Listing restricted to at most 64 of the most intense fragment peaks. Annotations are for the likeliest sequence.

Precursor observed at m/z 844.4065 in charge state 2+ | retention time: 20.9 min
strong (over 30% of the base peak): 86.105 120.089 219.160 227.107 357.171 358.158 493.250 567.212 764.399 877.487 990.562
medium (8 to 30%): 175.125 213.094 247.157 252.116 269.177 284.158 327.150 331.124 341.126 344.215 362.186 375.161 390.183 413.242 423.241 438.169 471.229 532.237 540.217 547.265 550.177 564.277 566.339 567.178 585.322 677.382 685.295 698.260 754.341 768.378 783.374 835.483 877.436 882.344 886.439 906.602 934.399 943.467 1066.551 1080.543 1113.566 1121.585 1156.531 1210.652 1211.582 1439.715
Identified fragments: 877.487 -> y9, 493.250 -> y5, 764.399 -> y8, 567.212 -> b5, 990.562 -> y10, 438.169 -> b4, 362.186 -> y3-NH3, 471.229 -> int PEMI, 677.382 -> y7, 547.265 -> y6-NH3, 550.177 -> b5-NH3
First choice: [-17.0265]-QNDPEMILSLAGGGFR (confidence 0.90)
Modifications: cyclisation to pyroglutamate on the N-terminus
Elemental formula: C73H114N20O24S
Monoisotopic mass: 1686.8036 Da
Precursor error: -3.0 ppm
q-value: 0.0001
Measured neutral mass: 1686.798 Da
Order taken from the database: Q1-P4, L10-A11, G12-R16

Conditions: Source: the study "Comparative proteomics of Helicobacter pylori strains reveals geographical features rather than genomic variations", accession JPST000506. Experimental condition: organism: Helicobacter pylori. Proteolysis was carried out with trypsin.